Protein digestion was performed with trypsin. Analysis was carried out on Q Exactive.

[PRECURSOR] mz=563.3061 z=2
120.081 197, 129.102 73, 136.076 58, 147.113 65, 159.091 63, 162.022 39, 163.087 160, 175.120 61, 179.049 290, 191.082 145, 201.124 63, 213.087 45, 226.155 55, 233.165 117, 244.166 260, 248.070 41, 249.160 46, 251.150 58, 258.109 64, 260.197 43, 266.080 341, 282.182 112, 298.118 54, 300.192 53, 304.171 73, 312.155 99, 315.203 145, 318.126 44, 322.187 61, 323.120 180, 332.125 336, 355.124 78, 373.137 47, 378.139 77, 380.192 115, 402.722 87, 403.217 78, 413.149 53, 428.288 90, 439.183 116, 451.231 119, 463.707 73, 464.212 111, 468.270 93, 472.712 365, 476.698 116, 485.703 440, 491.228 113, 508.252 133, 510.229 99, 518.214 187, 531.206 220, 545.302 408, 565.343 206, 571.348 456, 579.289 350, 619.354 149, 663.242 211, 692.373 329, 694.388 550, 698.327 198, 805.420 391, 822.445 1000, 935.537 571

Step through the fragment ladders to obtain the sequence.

Converting the precursor at m/z 563.3061 (2+) to neutral mass gives 1124.598 Da.

y series | from C-terminus | start H2O + H+ (19.018):
y1 147.113: +128.095 = K
y2 244.166: +97.053 = P
y3 315.203: +71.037 = A
y4 428.288: +113.085 = L/I
y5 565.343: +137.055 = H
y6 694.388: +129.045 = E
y7 822.445: +128.057 = Q
y8 935.537: +113.092 = L/I
The gap from the last y ion to the whole peptide (MH+) is 190.07, which corresponds to F with the terminal +43.01

In the b series, reading runs from the N-terminus and begins at a proton (1.007):
b1 191.082: +190.075 = F with the terminal +43.01
b? 698.327: +507.245 = residues left unassigned

We match the spectrum to (carb)-FLQEHLAPK, calculated mass 1124.598 Da. These steps cannot tell L from I.

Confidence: 85%
Interpreted peaks:
ion	m/z
y7	822.445
y8	935.537
y6	694.388
y7-17	805.420
y2	244.166
y5	565.343
b5	698.327
imm F	120.081
a1	163.087
b1	191.082
y3	315.203
int. LQEH	508.252
int. EHLA	451.231
int. EHL	380.192
int. LAP	282.182
y8^2	468.270
y4	428.288
y7-18^2	402.722
y7-17^2	403.217
y1-18	129.102
y1	147.113
int. HLA	322.187
y2-18	226.155